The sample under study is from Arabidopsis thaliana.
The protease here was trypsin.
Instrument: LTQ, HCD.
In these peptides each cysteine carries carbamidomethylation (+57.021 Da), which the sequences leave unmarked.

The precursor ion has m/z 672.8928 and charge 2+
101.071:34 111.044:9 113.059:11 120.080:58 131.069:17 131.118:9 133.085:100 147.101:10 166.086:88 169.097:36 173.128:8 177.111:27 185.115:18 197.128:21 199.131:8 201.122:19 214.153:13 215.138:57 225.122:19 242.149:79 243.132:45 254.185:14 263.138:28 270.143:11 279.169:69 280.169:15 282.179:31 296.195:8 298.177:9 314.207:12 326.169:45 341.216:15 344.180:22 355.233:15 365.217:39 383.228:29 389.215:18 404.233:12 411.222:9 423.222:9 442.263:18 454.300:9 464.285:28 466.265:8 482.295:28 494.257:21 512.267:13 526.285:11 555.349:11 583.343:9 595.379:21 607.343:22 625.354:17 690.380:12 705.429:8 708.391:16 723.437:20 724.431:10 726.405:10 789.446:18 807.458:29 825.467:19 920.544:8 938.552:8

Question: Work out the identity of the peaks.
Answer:
immonium Q 101.071
immonium F 120.080
y1 166.086
a2 215.138
b2-H2O 225.122
b2 243.132
TPA internal 270.143
y2 279.169
PAI internal 282.179
ITV-H2O internal 296.195
ITV internal 314.207
b3-H2O 326.169
VLQ internal 341.216
b3 344.180
LQL internal 355.233
LTPA internal 383.228
y3-H2O 389.215
b4-H2O 423.222
TVLQ internal 442.263
VLQL internal 454.300
PAITV internal 482.295
b5-H2O 494.257
b5 512.267
PAITVL internal 595.379
b6-H2O 607.343
b6 625.354
b7-H2O 708.391
b7 726.405
b8-H2O 807.458
b8 825.467
b9-H2O 920.544
b9 938.552

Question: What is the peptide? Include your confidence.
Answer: ELTPAITVLQLF
Match probability: 99%

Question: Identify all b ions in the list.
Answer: b2, b3, b5, b6, b7, b8 and b9.

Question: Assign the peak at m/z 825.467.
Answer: For m/z 825.467, the assignment is b8: the first 8 residues (ELTPAITV), charge 1+.

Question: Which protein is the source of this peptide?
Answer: Coatomer subunit gamma (At4g34450, Q0WW26), residues 289 to 300.